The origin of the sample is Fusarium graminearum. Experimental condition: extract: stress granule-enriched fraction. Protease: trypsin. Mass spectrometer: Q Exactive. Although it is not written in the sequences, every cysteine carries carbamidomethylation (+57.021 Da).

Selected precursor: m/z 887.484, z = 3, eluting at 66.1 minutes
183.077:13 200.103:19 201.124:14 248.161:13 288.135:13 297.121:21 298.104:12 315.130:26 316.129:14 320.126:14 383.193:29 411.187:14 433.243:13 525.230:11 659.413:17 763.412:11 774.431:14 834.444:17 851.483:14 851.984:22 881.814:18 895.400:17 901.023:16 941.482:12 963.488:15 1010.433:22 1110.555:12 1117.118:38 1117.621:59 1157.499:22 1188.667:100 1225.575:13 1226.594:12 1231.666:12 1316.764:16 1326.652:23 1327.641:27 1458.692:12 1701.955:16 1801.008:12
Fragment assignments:
ion	m/z
y2	248.161
y4	433.243
y6	659.413
y7	774.431
y11	1188.667
y12	1316.764
y17	1701.955
y17^2+	851.483
y18	1801.008
y18^2+	901.023
y22^2+	1117.118
b2	200.103
b3	315.130
b2-NH3	183.077
b3-H2O	297.121
b3-NH3	298.104
b4-NH3	411.187
b5-H2O	525.230
b9-H2O	941.482
b14-NH3	1327.641
parent-NH3^3+	881.814
int(SL)	201.124
int(DGF)	320.126
y17^2+ isotope	851.984
y22^2+ isotope	1117.621
Plausible peptides:
#1 QADIDGFLVGGASLKPAFVDIINATK: probable, 90%
Mods: none
Formula: C121H194N30O37
Matched intensity: 69%
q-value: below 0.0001
From protein: Triosephosphate isomerase (FUG_LOCUS103904, A0A2H3G528)
Taxon: Gibberella zeae